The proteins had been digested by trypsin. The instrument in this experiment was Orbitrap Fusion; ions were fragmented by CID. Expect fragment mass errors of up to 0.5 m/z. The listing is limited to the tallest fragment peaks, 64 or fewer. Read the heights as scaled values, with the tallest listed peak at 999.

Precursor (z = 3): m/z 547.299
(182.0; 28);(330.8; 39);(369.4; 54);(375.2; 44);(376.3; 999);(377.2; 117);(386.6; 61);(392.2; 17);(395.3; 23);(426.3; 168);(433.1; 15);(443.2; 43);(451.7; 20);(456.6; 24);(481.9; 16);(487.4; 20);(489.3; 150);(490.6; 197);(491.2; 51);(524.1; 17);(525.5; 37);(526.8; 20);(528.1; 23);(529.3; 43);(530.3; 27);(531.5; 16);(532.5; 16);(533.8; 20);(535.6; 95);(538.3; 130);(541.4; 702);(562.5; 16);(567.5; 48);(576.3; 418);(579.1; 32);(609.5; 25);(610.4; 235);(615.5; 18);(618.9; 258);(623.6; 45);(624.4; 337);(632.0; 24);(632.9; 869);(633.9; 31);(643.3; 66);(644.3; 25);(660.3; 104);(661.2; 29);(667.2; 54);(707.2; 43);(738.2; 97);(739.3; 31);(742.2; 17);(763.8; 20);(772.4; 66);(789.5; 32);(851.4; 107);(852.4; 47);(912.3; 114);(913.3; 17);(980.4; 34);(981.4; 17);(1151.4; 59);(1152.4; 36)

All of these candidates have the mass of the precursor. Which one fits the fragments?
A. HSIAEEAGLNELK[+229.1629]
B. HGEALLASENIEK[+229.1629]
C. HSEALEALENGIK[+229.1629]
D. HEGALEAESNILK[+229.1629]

Choose C, HSEALEALENGIK[+229.1629].

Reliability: confident
Fragment annotation:
y(1): 376.3
y(2): 489.3
y(4): 660.3
y(4)^2: 330.8
y(5): 789.5
y(5)^2: 395.3
y(6)^2: 451.7
y(7)^2: 487.4
b(5): 538.3
b(6): 667.2
b(7): 738.2
b(8): 851.4
b(8)^2: 426.3
b(9): 980.4
b(9)^2: 490.6
b(11): 1151.4
b(11)^2: 576.3
b(12)^2: 632.9
y(3)-NH3: 529.3
y(5)-NH3: 772.4
p-H2O^3: 541.4
y(1) iso1: 377.2
y(4) iso1: 661.2
b(7) iso1: 739.3
b(8) iso1: 852.4
b(9) iso1: 981.4
b(11) iso1: 1152.4